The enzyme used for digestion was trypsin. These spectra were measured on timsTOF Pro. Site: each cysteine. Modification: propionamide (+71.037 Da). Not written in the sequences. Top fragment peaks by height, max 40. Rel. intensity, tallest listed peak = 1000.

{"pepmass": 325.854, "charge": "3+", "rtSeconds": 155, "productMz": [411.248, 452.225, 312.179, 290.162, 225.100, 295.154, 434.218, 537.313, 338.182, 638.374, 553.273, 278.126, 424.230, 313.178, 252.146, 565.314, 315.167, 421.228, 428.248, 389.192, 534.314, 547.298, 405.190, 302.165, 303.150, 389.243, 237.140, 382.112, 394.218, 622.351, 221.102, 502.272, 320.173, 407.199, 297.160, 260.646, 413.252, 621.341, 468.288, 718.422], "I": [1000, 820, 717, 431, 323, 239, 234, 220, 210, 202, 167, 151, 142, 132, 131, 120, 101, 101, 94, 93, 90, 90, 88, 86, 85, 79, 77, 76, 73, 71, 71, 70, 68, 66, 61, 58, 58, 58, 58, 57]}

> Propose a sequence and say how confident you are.
HSLNIVHR
Conf.: 99%

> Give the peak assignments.
225.100,b2
295.154,y2-NH3
312.179,y2
315.167,int. SLN
338.182,b3
394.218,y3-NH3
411.248,y3
424.230,a4
434.218,b4-H2O
452.225,b4
537.313,a5
547.298,b5-H2O
565.314,b5
621.341,y5-NH3
638.374,y5

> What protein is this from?
Serine/threonine-protein kinase DCLK1 (DCLK1, O15075), residues 503 to 510; the same sequence is also encoded elsewhere (other genes: 1).

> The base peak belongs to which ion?
The annotation at m/z 411.248 is y3, which stands for the last 3 residues (VHR), charge 1+.